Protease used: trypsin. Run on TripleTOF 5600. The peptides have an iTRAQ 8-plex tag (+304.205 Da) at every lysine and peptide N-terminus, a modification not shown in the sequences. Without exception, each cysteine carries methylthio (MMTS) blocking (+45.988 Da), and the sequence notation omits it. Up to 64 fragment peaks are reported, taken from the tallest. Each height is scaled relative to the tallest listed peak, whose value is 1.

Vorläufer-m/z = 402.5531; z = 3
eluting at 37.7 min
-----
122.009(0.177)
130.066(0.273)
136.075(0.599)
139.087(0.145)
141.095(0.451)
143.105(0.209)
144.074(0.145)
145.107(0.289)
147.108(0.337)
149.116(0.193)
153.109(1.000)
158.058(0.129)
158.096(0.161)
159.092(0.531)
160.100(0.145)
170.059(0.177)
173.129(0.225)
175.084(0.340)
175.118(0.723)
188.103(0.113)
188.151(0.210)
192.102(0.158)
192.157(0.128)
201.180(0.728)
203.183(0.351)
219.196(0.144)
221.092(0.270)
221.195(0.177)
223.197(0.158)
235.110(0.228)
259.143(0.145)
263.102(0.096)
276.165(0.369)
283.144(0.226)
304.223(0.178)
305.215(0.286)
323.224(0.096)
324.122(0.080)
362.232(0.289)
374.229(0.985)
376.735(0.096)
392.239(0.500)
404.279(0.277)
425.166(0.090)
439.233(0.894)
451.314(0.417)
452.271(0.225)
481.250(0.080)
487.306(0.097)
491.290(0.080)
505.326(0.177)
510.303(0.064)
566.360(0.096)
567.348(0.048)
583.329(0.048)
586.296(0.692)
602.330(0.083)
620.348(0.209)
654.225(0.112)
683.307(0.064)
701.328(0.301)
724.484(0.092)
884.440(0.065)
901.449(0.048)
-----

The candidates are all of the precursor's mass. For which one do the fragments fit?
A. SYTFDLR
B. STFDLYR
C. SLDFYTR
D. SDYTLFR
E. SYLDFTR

C.

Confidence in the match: 99%
Interpreted peaks:
ion	m/z
Y immonium	136.075
y1	175.118
y2-NH3	259.143
y2	276.165
b1	392.239
y3	439.233
b2	505.326
y4	586.296
b3	620.348
y5-H2O	683.307
y5	701.328